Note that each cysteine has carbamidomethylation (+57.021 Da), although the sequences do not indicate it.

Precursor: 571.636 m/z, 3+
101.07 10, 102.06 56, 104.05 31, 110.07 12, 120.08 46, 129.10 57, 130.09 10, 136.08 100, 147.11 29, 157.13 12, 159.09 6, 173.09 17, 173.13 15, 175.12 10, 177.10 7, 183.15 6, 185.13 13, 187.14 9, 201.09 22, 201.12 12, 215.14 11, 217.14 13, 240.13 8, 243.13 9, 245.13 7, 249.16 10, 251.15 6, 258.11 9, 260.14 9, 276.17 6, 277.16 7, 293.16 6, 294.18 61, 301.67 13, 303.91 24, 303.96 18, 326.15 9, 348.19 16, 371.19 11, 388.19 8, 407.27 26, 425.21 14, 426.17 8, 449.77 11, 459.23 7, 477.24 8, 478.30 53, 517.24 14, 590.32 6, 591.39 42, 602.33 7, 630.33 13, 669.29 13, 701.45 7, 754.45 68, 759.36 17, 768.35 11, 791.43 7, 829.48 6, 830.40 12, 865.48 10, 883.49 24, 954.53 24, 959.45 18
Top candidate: MKQELEAEYLAIFK
Reliability: 99%
Alternatives: none found
Modified residues: none
Intensity explained: 77%
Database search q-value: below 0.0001
Order not fixed by the main ion series: none
Assigned peaks:
136.08: Imm-Y
754.45: y6
294.18: y2
129.10: y1-H2O
102.06: Imm-E
478.30: y4
120.08: Imm-F
591.39: y5
104.05: Imm-M
147.11: y1
407.27: y3
883.49: y7
954.53: y8
201.09: internal EA
959.45: b8
759.36: b6
173.09: internal EA-CO
348.19: internal YLA
517.24: b4
630.33: b5
185.13: internal LA
157.13: internal LA-CO
830.40: b7
215.14: internal EL-CO
371.19: internal QEL
865.48: y7-H2O
130.09: y1-NH3
101.07: Imm-Q
243.13: internal EL
260.14: b2
258.11: internal QE
477.24: internal AEYL
388.19: b3
277.16: y2-NH3
602.33: a5
791.43: y13(2+)
276.17: y2-H2O
590.32: y10-NH3(2+)

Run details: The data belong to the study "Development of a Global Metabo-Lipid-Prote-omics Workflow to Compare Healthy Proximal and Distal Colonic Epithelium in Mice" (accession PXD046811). The specimen is from Mus musculus. Conditions of this sample: genotype: wild type; health: healthy. The proteins underwent trypsin digestion. Acquisition: HCD on Q Exactive HF-X.